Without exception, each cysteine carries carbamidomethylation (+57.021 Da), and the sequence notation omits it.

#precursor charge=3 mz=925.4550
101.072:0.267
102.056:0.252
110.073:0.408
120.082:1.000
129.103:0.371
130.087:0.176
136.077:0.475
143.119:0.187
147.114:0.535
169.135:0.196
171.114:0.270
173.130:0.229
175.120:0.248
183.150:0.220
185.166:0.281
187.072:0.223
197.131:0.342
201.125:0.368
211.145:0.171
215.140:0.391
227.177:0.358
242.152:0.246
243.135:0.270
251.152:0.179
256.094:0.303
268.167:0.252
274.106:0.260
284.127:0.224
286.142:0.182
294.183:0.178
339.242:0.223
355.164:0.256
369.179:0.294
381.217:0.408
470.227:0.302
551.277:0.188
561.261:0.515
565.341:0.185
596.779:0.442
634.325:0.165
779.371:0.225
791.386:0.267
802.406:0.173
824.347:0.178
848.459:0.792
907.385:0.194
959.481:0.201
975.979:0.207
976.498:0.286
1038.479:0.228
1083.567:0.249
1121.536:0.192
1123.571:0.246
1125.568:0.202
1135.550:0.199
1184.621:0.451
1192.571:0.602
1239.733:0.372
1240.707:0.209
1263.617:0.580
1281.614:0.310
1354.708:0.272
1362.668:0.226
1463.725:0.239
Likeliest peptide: HLDDVDETLTAALEQFQPADAISFK, good, 90%
PTMs: none; Elemental formula: C123H188N30O43; Calculated monoisotopic mass: 2773.3447 Da; Matched intensity: 39%; Bonds covered: 9 of 24; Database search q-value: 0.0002; Species: Candida albicans; Observed mass: 2773.343 Da
Ion assignments:
- imm(Q), 101.072
- imm(E), 102.056
- imm(H), 110.073
- imm(F), 120.082
- y1-H2O, 129.103
- y1-NH3, 130.087
- y1, 147.114
- b2, 251.152
- int PAD, 284.127
- y2, 294.183
- int PADA, 355.164
- y3, 381.217
- b10-H2O²⁺, 561.261
- y5, 565.341
- b11-H2O²⁺, 596.779
- b7, 824.347
- y8, 848.459
- b8-H2O, 907.385
- y9-NH3, 959.481
- b9, 1038.479
- b12, 1281.614
- y12-H2O, 1362.668

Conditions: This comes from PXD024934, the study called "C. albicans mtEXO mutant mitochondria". The sample comes from Candida albicans. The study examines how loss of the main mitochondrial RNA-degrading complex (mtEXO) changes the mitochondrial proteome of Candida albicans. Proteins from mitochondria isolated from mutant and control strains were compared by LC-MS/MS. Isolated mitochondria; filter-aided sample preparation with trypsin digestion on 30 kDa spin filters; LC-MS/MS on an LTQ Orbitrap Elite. Sample details: material: isolated mitochondria; extract: FASP trypsin digest. The proteins underwent trypsin digestion. Data were collected with HCD fragmentation on LTQ Orbitrap Elite.